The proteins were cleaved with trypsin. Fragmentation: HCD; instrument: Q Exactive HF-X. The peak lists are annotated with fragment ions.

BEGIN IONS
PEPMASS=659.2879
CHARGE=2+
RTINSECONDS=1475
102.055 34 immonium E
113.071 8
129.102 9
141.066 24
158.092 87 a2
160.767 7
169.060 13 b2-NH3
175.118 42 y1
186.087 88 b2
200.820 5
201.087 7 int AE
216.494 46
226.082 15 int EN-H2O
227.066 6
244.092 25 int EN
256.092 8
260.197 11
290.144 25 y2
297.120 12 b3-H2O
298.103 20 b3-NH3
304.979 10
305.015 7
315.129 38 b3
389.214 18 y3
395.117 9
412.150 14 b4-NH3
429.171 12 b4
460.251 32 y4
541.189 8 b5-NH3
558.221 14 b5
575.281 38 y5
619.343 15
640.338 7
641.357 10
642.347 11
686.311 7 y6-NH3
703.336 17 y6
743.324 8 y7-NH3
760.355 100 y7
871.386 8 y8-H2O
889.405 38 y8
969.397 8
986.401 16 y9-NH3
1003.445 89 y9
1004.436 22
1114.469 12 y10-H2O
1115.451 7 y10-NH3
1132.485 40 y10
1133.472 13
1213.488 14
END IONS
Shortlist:
  NAENEGQDAVDR - 99%
Molecular formula: C50H80N18O24
Matched intensity: 78%
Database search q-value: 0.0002
Order taken from the database: N1-A2